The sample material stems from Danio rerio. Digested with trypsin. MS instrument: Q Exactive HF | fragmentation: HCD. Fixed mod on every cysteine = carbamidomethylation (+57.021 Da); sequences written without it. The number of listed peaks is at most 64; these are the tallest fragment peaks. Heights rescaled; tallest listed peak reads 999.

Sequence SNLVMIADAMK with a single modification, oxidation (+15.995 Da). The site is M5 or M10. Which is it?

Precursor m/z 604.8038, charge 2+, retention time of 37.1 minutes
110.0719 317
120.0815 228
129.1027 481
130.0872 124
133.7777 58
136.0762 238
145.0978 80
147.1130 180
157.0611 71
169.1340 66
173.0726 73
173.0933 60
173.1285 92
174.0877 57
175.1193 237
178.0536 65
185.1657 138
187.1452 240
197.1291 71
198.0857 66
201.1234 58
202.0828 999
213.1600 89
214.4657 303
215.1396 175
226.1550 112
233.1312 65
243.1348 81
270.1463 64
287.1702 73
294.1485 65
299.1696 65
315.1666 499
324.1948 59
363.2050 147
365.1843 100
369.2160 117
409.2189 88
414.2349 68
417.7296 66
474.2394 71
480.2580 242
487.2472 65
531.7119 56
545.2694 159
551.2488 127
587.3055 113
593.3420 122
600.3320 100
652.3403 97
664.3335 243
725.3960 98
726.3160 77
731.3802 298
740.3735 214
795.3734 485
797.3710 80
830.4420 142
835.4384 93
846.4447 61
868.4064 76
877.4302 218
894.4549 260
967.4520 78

The answer is M10, corresponding to SNLVMIADAM[Oxidation]K. Placement on M10 fits y3 at 365.1843, y5 at 551.2488 and y6 at 664.3335; placement on M5 does not.

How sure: secure, 99%
Explained peaks:
m/z 129.1027: y1-18
m/z 130.0872: y1-17
m/z 147.1130: y1
m/z 174.0877: a2
m/z 202.0828: b2
m/z 287.1702: a3
m/z 294.1485: y2
m/z 315.1666: b3
m/z 365.1843: y3
m/z 414.2349: b4
m/z 551.2488: y5
m/z 600.3320: y6-64
m/z 664.3335: y6
m/z 731.3802: y7-64
m/z 795.3734: y7
m/z 830.4420: y8-64